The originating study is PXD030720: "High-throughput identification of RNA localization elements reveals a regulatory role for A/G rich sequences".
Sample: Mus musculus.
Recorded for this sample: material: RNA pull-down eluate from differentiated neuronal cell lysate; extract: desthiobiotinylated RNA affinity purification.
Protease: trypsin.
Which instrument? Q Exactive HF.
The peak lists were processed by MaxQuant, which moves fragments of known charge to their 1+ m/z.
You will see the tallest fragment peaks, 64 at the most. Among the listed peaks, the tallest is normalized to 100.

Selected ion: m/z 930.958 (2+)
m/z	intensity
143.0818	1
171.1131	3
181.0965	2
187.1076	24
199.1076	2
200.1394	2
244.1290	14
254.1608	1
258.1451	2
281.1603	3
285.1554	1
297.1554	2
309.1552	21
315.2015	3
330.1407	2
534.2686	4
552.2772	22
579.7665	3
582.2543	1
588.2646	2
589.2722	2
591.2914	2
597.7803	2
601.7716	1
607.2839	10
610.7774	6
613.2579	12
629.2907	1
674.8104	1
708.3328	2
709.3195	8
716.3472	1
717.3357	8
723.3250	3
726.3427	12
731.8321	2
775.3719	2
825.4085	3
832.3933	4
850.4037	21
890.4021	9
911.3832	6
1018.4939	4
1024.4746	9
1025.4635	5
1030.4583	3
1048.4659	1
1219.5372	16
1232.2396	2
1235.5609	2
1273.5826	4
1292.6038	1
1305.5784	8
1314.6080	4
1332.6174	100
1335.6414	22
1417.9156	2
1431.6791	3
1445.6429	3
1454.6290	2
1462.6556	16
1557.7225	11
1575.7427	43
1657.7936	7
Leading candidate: AATPPNPSNPADSAGNLVAP
P(correct): 90%
Alternatives: n/a
Mods: none
Bonds covered: 8 of 19
Species: Mus musculus
Precursor neutral mass: 1859.901 Da
Order taken from the database: P4-N6, P7-N9, P10-A11, D12-N16, A19-P20
Marked peaks: 187.1076 is y2 | 143.0818 is b2 | 244.1290 is b3 | 552.2772 is b6 | 850.4037 is b9 | 1018.4939 is b11 | 1462.6556 is b16 | 1575.7427 is b17 | 825.4085 is y9-H2O | 1292.6038 is y14-NH3 | 534.2686 is b6-H2O | 832.3933 is b9-H2O | 1273.5826 is b14-H2O | 1557.7225 is b17-H2O | 1657.7936 is b18-NH3 | 285.1554 is int(GNL) | 309.1552 is int(PPN) | 330.1407 is int(SAGN) | 582.2543 is int(PSNPAD) | 607.2839 is int(PPNPSN)